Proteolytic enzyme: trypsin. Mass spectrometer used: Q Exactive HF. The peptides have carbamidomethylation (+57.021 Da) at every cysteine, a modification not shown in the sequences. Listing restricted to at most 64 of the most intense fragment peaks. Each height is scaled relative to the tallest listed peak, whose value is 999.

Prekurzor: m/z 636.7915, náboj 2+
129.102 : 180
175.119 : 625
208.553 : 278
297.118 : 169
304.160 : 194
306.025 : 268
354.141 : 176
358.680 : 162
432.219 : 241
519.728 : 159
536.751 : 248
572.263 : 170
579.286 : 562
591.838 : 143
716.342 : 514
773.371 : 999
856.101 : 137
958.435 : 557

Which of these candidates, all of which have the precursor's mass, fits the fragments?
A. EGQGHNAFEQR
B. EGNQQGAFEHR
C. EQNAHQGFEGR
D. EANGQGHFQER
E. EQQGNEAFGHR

Candidate D.

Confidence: 0.99
Assigned peaks: 773.371: y6 | 175.119: y1 | 579.286: y4 | 958.435: y8 | 716.342: y5 | 536.751: y9 2+ | 432.219: y3 | 304.160: y2 | 354.141: b4-H2O | 572.263: y10 2+ | 297.118: b3-H2O | 358.680: y5 2+